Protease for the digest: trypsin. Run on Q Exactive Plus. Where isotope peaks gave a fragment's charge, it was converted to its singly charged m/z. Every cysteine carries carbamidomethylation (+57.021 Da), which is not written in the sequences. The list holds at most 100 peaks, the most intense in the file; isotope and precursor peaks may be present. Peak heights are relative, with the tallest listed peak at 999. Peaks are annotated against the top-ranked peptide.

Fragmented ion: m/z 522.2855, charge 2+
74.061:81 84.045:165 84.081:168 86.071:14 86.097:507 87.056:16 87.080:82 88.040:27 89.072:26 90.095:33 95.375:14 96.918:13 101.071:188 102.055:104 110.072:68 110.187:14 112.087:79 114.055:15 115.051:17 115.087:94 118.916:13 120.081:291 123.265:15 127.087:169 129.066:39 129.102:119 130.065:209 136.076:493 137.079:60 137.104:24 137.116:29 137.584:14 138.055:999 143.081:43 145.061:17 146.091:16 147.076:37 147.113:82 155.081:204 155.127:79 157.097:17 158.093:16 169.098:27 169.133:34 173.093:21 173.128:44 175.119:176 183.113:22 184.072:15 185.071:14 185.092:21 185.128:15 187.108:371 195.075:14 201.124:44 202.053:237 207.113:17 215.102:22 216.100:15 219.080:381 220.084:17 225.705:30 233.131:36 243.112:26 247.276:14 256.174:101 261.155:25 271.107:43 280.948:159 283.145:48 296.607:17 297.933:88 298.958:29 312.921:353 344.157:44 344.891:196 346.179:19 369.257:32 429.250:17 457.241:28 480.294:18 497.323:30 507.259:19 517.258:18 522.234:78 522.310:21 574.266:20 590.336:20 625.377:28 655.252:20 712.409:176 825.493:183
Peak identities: y1 155.127 | y2 256.174 | y3 369.257 | y4 497.323 | y5 625.377 | y6 712.409 | y7 825.493 | b2 219.080 | y1-H2O 137.116 | y4-NH3 480.294 | b2-CH4SO 155.081 | immonium T 74.061 | immonium Q-NH3 84.045 | immonium L/I 86.097 | immonium Q 101.071 | b2 iso1 220.084
Potential peptides:
* AM[Oxidation]LSQQITK[Label:13C(6)15N(2)], probability 0.99
Modified residues: oxidation on M2 and a heavy SILAC label on K9
Molecular formula: C37[13C]6H78N10[15N]2O15S
Calculated mass: 1042.5572 Da
Explained intensity: 27%
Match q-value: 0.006